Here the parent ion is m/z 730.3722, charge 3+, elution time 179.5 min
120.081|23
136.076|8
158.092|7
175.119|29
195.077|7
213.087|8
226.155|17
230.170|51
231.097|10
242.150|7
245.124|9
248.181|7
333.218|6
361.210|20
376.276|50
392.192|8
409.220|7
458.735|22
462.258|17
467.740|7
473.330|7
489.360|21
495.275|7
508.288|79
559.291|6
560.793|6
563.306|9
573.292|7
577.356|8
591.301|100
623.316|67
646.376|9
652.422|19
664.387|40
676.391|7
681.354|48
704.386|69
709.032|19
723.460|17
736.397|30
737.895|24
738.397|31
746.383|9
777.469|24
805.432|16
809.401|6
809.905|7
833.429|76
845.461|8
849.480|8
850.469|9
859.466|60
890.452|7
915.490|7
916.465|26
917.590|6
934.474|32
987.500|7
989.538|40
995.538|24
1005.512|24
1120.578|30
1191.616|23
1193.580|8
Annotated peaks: y1 +R = 175.119 | y3 +FS = 409.220 | y4 +V = 508.288 | y5 +D = 623.316 | y6 +I = 736.397 | y7 +I = 849.480 | b1 +(tmt)-M = 361.210 | b2 +T = 462.258 | b3 +E = 591.301 | b4 +L = 704.386 | b5 +E = 833.429 | b6 +T = 934.474 | b7 +A = 1005.512 | b9 +MG = 1193.580 | y1-NH3 = 158.092 | y2-NH3 = 245.124 | y3-NH3 = 392.192 | y9-CH4SO = 989.538 | y10-CH4SO = 1120.578 | y11-CH4SO = 1191.616 | b3-H2O = 573.292 | b6-H2O = 916.465 | b7-H2O = 987.500 | a1 = 333.218 | a3 = 563.306 | a4 = 676.391 | a5 = 805.432 | prec-CH4SO+++ = 709.032 | internal TE-H2O = 213.087 | internal TE = 231.097 | imm F = 120.081 | cleaved tag = 230.170
First choice: (tmt)-MTELETAMGM(ox)IIDVFSR (prob. 0.75); alternatively (tmt)-MTELETAM(ox)GMIIDVFSR (prob. 0.15)
Too few site-determining ions to place the modification firmly.
Observed mass: 2188.095 Da

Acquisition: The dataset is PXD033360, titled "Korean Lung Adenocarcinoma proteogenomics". Sampled organism(s): Homo sapiens. Sample details: material: lung tissue; clinical group: never-smoker lung adenocarcinoma without EGFR or ALK alteration; extract: tryptic peptides, high-pH reversed-phase fraction, global proteome; fraction: 23. Proteins were digested with trypsin. The instrument in this experiment was Q Exactive; ions were fragmented by HCD.